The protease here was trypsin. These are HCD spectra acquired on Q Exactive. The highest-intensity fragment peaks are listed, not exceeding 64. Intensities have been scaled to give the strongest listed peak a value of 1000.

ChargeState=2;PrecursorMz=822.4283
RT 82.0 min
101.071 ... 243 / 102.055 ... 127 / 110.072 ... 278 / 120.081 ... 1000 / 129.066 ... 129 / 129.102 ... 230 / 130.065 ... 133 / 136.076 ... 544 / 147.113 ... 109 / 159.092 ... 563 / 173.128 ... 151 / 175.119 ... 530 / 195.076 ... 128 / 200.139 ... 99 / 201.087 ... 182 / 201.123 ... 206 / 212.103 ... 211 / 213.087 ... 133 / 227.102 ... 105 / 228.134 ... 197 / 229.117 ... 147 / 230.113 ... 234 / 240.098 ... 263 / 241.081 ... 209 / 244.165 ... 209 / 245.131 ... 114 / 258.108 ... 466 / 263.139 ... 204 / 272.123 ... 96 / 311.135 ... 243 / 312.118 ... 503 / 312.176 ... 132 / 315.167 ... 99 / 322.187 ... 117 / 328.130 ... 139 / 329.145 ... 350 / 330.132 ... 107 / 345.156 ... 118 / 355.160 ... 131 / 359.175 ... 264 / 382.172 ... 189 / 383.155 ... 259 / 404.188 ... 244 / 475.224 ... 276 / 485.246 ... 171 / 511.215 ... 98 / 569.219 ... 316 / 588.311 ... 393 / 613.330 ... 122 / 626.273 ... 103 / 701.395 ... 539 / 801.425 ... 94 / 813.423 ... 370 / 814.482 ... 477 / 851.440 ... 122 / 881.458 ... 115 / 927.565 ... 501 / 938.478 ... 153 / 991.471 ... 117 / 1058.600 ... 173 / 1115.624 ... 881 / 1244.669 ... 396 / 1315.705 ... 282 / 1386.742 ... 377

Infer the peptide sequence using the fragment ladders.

Neutral mass 1642.842 Da (precursor m/z 822.4283, 2+).

y-ion ladder, read starting at the C-terminus, from H2O plus a proton (19.018):
y1 175.119: +156.101 = R
y? 404.188: +229.069 = possibly D + N
y? 475.224: +71.036 = A
y? 588.311: +113.087 = L/I
y? 701.395: +113.084 = L/I
y? 814.482: +113.087 = L/I
y? 927.565: +113.083 = L/I
y? 1058.600: +131.035 = M
y? 1115.624: +57.024 = G
y? 1244.669: +129.045 = E
y? 1315.705: +71.036 = A
y? 1386.742: +71.037 = A
Gap between the last y ion and the whole peptide (MH+): 257.11 = possibly A + W, or E + Q

b ladder from the N-terminus, baseline proton = 1.007:
b2 258.108: +257.101 = possibly A + W, or E + Q
b3 329.145: +71.037 = A

Together the steps give <257.101>AAEGMLLLLA<229.069>R, with each open stretch written as its mass. Read L as L or I.

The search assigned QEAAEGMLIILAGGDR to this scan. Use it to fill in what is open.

- QE: calculated 257.101, observed 257.101
- GGD: calculated 229.070, observed 229.069
Peptide mass: 1642.835 Da (calculated).

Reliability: very strong
Fragment matches: 101.071 a1, 102.055 immonium E, 129.066 int AG, 175.119 y1, 201.087 int EA, 230.113 a2, 240.098 b2-H2O, 241.081 b2-NH3, 245.131 int ML, 258.108 b2, 272.123 int EAA, 311.135 b3-H2O, 312.118 b3-NH3, 329.145 b3, 382.172 b4-H2O, 383.155 b4-NH3, 404.188 y4, 475.224 y5, 511.215 b5-H2O, 569.219 b6-NH3, 588.311 y6, 701.395 y7, 813.423 parent-H2O++, 814.482 y8, 927.565 y9, 1058.600 y10, 1115.624 y11, 1244.669 y12, 1315.705 y13, 1386.742 y14